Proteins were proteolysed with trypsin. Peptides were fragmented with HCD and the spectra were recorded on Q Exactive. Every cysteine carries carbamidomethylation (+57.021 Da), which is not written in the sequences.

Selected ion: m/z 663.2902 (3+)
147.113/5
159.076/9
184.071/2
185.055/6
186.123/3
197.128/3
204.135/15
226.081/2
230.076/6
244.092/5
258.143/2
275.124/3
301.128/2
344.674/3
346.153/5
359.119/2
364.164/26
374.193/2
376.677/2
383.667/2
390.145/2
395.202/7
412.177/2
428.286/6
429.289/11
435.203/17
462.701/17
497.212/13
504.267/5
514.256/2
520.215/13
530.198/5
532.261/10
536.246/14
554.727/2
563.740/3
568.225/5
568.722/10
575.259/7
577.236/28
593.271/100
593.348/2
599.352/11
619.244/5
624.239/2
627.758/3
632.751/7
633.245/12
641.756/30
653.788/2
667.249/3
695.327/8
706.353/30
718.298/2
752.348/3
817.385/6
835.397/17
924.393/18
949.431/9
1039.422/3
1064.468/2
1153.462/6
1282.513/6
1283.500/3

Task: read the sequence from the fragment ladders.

Precursor neutral mass is 1986.849 Da (m/z 663.2902, charge state 3+).

y-ion ladder, read starting at the C-terminus, from H2O plus a proton (19.018):
y1 147.113: +128.095 = K
y2 204.135: +57.022 = G
y3 364.164: +160.029 = C(+57.02)
y4 435.203: +71.039 = A
y5 536.246: +101.043 = T
y6 593.271: +57.025 = G
y7 706.353: +113.082 = L/I
y8 835.397: +129.044 = E
y9 949.431: +114.034 = N
y10 1064.468: +115.037 = a gap consistent with D
Last y -> MH+ (whole peptide): 923.39 = an open gap

b series (read from the N-terminus; start 1.007, a proton):
b2 159.076: +158.069 = a gap that could be A + S, or G + T
b3 258.143: +99.067 = V
b4 395.202: +137.059 = H
b5 532.261: +137.059 = H
b6 695.327: +163.066 = Y
b7 752.348: +57.021 = G
b9 924.393: +172.045 = a gap that could be D + G
b10 1039.422: +115.029 = a gap consistent with D
b11 1153.462: +114.040 = N
b12 1282.513: +129.051 = E

So far the sequence reads [158.069 Da]VHHYG[172.045 Da][115.029 Da]NELGTACGK, with masses in place of the unread parts. L stands for leucine or isoleucine, which have the same mass.

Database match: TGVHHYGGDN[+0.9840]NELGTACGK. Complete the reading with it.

The gap of 158.069 is TG, calculated 158.069.
The gap of 172.045 is GD, calculated 172.048.
The gap of 115.029 is N[+0.9840], calculated 115.027.
The peptide's calculated mass is 1986.849 Da.

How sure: highly likely, 95%
Peak assignments: {"y1": 147.113, "b2": 159.076, "y2-H2O": 186.123, "y2": 204.135, "int(NE-H2O)": 226.081, "int(N[+0.9840]N)": 230.076, "int(NE)": 244.092, "b3": 258.143, "int(HH)": 275.124, "int(HY)": 301.128, "y7-H2O 2+": 344.674, "y3-H2O": 346.153, "int(N[+0.9840]NE)": 359.119, "y3": 364.164, "int(VHH)": 374.193, "b7 2+": 376.677, "int(GTAC)": 390.145, "b4": 395.202, "y4": 435.203, "b9 2+": 462.701, "a5": 504.267, "b5-H2O": 514.256, "b10 2+": 520.215, "b5": 532.261, "y5": 536.246, "b11-H2O 2+": 568.225, "b11-NH3 2+": 568.722, "y6-H2O": 575.259, "b11 2+": 577.236, "y6": 593.271, "b12-H2O 2+": 632.751, "b12-NH3 2+": 633.245, "b12 2+": 641.756, "b6": 695.327, "y7": 706.353, "b14-NH3 2+": 718.298, "b7": 752.348, "y8-H2O": 817.385, "y8": 835.397, "b9": 924.393, "y9": 949.431, "b10": 1039.422, "y10": 1064.468, "b11": 1153.462, "b12": 1282.513}